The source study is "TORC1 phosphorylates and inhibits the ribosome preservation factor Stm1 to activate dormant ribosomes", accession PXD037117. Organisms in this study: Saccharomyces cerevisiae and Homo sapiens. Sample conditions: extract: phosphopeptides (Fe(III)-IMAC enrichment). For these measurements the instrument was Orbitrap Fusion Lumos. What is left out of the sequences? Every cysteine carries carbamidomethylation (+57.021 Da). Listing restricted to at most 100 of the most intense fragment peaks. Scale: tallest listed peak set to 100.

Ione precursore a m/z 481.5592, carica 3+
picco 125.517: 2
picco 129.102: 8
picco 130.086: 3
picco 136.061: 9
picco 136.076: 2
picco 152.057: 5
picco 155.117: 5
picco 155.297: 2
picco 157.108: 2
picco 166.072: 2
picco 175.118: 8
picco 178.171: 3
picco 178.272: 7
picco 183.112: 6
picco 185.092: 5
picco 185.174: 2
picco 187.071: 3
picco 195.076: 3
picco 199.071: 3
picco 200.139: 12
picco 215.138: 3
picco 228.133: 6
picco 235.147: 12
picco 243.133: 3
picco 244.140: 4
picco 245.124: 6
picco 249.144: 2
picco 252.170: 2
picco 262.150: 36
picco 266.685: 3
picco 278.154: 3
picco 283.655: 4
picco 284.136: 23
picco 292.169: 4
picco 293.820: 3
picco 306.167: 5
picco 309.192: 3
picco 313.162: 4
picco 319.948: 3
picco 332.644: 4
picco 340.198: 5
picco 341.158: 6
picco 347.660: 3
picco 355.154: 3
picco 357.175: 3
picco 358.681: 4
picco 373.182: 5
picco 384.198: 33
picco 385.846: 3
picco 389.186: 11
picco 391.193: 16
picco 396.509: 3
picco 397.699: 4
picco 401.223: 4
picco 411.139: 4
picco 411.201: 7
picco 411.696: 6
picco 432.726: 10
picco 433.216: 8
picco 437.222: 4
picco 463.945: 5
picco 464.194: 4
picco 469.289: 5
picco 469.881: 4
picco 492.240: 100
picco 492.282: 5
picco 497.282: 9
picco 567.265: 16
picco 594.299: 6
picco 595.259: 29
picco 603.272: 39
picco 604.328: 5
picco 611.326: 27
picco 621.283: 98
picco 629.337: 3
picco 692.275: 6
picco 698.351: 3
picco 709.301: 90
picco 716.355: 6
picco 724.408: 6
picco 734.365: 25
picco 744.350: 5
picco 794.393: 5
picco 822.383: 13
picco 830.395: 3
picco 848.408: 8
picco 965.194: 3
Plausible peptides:
1) SRS(ph)AINIETESR	75%
2) S(ph)RSAINIETESR	20%
The fragments leave the site open.
Observed mass: 1441.656 Da
Identified fragments, taking the likeliest candidate:
- y(4)+, 492.240
- y(5)+, 621.283
- b(6)+, 709.301
- y(5)-H2O+, 603.272
- y(2)+, 262.150
- b(4)-H3PO4+, 384.198
- b(5)+, 595.259
- b(6)-H3PO4+, 611.326
- y(6)+, 734.365
- y(3)+, 391.193
- a(5)+, 567.265
- b(7)+, 822.383
- IN-CO internal, 200.139
- b(5)-H3PO4+, 497.282
- y(1)+, 175.118
- y(7)+, 848.408
- y(6)-H2O+, 716.355
- b(7)-H3PO4+, 724.408
- b(7)++, 411.696
- y(2)-NH3+, 245.124
- IN internal, 228.133
- b(6)-NH3+, 692.275
- b(6)-H3PO4++, 306.167
- y(3)-H2O+, 373.182
- a(7)+, 794.393
- b(3)-H3PO4+, 313.162
- b(3)+, 411.139
- b(2)+, 244.140
- y(6)-H2O++, 358.681
- b(6)++, 355.154
- IE internal, 243.133
- IE-CO internal, 215.138
- y(7)-H2O+, 830.395
- NIE internal, 357.175
- b(5)-H3PO4++, 249.144
- y(1)-H2O+, 157.108